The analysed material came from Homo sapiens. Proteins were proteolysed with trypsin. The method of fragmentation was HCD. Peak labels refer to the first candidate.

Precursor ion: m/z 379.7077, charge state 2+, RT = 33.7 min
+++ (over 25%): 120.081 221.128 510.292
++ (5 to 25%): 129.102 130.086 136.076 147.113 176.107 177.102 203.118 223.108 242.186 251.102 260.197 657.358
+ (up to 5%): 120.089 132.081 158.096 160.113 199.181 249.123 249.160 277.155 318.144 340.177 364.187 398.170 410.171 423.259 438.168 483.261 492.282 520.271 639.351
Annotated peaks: y1 +K 147.113, y2 +I 260.197, y3 +Y 423.259, y4 +S 510.292, y5 +F 657.358, b2 +TF 249.123, y1-H2O 129.102, y1-NH3 130.086, y2-H2O 242.186, y4-H2O 492.282, y5-H2O 639.351, b3-H2O 318.144, a2 221.128, SY-CO internal 223.108, YI-CO internal 249.160, SY internal 251.102, YI internal 277.155, SYI internal 364.187, FSY internal 398.170, imm F 120.081, imm Y 136.076
Suggested sequence: TFSYIK
Certainty: 99%
Formula: C37H55N7O10; Bonds covered: 5 of 5; Protein's organism: Homo sapiens